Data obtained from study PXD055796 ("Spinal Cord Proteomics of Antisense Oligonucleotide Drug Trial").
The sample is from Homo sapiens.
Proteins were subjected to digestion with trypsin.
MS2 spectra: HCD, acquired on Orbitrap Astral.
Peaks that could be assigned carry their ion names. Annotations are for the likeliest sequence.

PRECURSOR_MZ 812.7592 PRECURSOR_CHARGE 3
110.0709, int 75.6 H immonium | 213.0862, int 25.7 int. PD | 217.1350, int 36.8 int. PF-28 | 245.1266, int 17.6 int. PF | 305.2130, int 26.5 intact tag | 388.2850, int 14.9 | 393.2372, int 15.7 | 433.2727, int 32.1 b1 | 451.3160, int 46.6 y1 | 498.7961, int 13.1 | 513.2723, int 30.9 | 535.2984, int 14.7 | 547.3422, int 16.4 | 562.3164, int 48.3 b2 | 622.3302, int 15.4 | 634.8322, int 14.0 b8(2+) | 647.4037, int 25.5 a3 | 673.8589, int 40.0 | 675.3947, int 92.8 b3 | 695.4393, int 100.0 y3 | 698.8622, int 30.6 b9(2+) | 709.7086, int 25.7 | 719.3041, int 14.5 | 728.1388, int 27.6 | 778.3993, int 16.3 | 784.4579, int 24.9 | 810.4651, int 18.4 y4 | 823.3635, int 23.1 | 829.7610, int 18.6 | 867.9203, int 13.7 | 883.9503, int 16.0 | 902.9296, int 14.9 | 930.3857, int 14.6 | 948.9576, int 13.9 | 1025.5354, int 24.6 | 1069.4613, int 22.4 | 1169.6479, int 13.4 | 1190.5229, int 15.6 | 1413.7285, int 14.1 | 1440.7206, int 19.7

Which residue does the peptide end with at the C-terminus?
Lysine, i.e. K.

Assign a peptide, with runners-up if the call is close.
[+304.2071]-QELHPDPFQTEDPFK[+304.2071] - 99%

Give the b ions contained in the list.
b1, b2, b3, b8 and b9.

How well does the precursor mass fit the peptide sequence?
Theoretical m/z 812.7612; mass error -2.5 ppm.

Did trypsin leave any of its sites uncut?
None present.

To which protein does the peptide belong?
Epidermal growth factor receptor substrate 15-like 1 (EPS15L1, Q9UBC2), residues 613 to 627.